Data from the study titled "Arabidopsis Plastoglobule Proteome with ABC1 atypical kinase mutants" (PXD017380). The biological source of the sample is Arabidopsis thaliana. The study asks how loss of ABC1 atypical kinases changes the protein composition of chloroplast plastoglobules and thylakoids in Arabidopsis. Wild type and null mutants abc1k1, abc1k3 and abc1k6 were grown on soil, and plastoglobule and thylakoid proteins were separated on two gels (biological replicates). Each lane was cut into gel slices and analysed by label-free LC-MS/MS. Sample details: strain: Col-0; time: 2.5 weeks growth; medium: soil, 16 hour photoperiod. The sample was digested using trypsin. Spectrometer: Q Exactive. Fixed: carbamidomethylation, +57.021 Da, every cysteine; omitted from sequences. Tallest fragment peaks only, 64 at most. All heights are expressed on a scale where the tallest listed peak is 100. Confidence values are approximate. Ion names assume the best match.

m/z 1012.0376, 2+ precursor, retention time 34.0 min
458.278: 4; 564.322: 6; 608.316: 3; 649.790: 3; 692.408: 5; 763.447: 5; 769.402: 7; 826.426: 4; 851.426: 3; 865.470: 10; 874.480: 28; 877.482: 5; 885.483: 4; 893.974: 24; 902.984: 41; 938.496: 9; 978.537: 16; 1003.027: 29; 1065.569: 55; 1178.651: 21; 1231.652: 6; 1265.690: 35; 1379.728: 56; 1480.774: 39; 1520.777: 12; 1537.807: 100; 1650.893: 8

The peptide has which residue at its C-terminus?
It is arginine (R).

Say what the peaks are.
y4 (564.322), y5 (692.408), y6 (763.447), y7 (877.482), y8 (978.537), y9 (1065.569), y10 (1178.651), y11 (1265.690), y12 (1379.728), y13 (1480.774), y14 (1537.807), y14 2+ (769.402), y15 (1650.893), y16 2+ (874.480), y17 2+ (902.984), y18 2+ (938.496), y14-NH3 (1520.777), y16-H2O 2+ (865.470), y17-H2O 2+ (893.974), prec-H2O 2+ (1003.027)

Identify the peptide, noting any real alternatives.
FAGPLGTNSISTNAKFEIR (prob. 99%)

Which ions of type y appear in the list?
y4, y5, y6, y7, y8, y9, y10, y11, y12, y13, y14, y15, y16, y17 and y18.

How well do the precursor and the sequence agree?
Computed m/z 1012.0340, giving +3.6 ppm error.

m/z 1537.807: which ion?
The ion at m/z 1537.807 is y14, corresponding to the last 14 residues (GTNSISTNAKFEIR), charge 1+.